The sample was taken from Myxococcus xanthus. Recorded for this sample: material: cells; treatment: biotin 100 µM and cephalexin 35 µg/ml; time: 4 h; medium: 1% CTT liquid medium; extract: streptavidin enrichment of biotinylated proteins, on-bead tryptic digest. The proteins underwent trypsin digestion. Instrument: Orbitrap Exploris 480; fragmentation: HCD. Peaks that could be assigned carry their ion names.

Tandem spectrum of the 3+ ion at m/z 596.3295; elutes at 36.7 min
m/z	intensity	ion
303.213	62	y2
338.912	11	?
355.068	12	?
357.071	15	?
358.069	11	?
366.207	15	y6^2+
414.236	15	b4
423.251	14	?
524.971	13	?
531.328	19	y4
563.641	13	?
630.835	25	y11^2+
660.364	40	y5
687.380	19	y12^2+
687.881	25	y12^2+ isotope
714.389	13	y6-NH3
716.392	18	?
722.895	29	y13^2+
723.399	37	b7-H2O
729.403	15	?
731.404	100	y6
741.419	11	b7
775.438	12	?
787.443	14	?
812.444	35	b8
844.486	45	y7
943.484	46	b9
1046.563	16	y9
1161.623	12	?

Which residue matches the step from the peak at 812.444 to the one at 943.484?
Gap: 131.040 | Match: methionine (M) | Residue mass: 131.040

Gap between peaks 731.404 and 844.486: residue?
The spacing comes out at 113.082. That corresponds to leucine or isoleucine (L/I), residue mass 113.084.

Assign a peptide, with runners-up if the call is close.
VDKALVDAMIAEIDKR
Estimated probability: 0.99

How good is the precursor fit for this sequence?
theoretical_mz=596.3292; error=+0.4 ppm.

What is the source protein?
Type VI secretion protein (BHS09_23820, A0AAE6G2R0), residues 62 to 77 (not unique: other genes encoding it, 1).